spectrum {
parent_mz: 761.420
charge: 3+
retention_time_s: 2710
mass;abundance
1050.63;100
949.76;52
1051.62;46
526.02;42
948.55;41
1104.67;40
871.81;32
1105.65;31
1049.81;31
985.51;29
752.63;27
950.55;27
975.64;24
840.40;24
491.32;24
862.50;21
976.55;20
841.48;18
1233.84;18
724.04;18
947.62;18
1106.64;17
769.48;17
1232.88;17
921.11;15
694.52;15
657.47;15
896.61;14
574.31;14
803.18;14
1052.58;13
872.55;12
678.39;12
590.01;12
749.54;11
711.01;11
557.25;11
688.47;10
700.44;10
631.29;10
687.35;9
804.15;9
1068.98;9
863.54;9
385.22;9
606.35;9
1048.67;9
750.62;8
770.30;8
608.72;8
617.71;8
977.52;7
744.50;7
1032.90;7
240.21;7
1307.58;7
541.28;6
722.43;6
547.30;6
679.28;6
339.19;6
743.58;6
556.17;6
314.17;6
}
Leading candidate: LAEAGVHALIEKPLAYDTTAAK
Match confidence: very high
Chemical formula: C103H168N26O32
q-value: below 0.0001
Measured neutral mass: 2281.238 Da
Residues whose order the peaks leave open: P13-L14, T18-A21
Labelled peaks:
1050.63,y10
949.76,y18²⁺
1051.62,y10+i
526.02,y10²⁺
1104.67,b11
871.81,y16²⁺
1105.65,b11+i
1049.81,y20²⁺
985.51,y19²⁺
975.64,b10
840.40,y8
491.32,y5
862.50,b9
724.04,y21³⁺
769.48,y7
1232.88,b12
921.11,y17²⁺
896.61,b17²⁺
803.18,y15²⁺
678.39,b7
590.01,y11²⁺
749.54,b8
711.01,y13²⁺
700.44,y20³⁺
1068.98,b21²⁺
863.54,b9+i
385.22,b4 or y7²⁺
606.35,y6
770.30,y7+i
541.28,b6
679.28,b7+i
314.17,b3

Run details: Sample: Cutibacterium granulosum DSM 20700. Protease for the digest: trypsin. Mass spectrometer: Orbitrap Fusion Lumos. Fragmentation method: CID. MS2 resolution: low (0.5 m/z tolerance).